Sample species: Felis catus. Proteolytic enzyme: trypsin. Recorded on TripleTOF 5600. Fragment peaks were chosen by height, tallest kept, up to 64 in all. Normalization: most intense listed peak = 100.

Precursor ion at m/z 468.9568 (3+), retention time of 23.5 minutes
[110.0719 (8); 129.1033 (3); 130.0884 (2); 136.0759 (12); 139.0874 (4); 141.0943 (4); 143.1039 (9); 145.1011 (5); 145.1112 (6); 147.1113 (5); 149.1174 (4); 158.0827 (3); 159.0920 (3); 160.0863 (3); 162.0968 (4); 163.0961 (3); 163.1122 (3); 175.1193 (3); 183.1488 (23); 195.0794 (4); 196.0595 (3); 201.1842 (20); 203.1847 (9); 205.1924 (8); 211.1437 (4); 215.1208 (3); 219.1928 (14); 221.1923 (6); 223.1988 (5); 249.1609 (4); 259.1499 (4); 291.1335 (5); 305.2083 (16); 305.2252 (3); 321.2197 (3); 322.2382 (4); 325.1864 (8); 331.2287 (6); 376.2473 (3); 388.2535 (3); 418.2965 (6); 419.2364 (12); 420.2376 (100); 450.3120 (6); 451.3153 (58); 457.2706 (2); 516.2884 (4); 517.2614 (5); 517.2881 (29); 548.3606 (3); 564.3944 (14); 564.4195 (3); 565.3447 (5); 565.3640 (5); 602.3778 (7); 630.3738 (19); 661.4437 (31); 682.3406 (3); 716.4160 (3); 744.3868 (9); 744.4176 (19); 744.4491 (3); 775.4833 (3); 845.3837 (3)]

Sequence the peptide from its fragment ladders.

The precursor at m/z 468.9568, charge 3+, has a neutral mass of 1403.849 Da.

y ladder (C-terminus first), start = water + proton (19.018):
y1 451.3153: +432.2975 = K(+304.21)
y2 564.3944: +113.0791 = L/I
y3 661.4437: +97.0493 = P
y4 775.4833: +114.0396 = N
From the end of the y ladder to the whole peptide (MH+): 629.37 = a gap, not read here

b series from the N-terminal end, starting value H+ (1.007):
b1 420.2376: +419.2303 = D with the terminal +304.21
b2 517.2881: +97.0505 = P
b3 630.3738: +113.0857 = L/I
b4 744.4176: +114.0438 = N
Gap from the last b ion to MH+ - H2O: 642.43 = a gap, not read here

Sequence matched: [+304.2054]-DPLNPIK[+304.2054] (theoretical mass 1403.860 Da). The steps do not tell L from I, so the letters chosen there are not shown by the ladders.

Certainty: 0.99
Ion assignments: 420.2376: b1 | 451.3153: y1 | 661.4437: y3 | 517.2881: b2 | 183.1488: internal-PL-CO | 630.3738: b3 | 744.4176: b4 | 305.2083: intact tag | 564.3944: y2 | 325.1864: internal-PLN | 602.3778: a3 | 331.2287: y3 2+ | 211.1437: internal-PL | 775.4833: y4 | 388.2535: y4 2+ | 716.4160: a4